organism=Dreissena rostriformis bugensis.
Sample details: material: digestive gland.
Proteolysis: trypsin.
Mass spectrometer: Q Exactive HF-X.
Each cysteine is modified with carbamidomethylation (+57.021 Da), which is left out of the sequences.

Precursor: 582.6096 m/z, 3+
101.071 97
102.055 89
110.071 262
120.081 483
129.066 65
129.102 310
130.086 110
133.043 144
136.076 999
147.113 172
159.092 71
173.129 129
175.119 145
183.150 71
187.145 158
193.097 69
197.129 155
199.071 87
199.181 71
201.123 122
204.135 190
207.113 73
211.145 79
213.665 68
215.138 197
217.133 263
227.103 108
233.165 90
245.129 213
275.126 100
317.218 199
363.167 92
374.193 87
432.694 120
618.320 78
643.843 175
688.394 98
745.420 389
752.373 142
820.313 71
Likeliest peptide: EICSFGSGYGGNSILGK 70%; else EICSFGSGYGGNSLLGK 20%
The I/L forms fit the peaks equally well.
Measured neutral mass: 1744.807 Da
Peak annotations under the best match:
102.055 → a1
120.081 → immonium F
129.102 → y1-H2O
130.086 → y1-NH3
133.043 → immonium C(cam)
136.076 → immonium Y
147.113 → y1
173.129 → internal SI-CO
201.123 → internal SI
204.135 → y2
215.138 → a2
317.218 → y3
688.394 → y7
745.420 → y8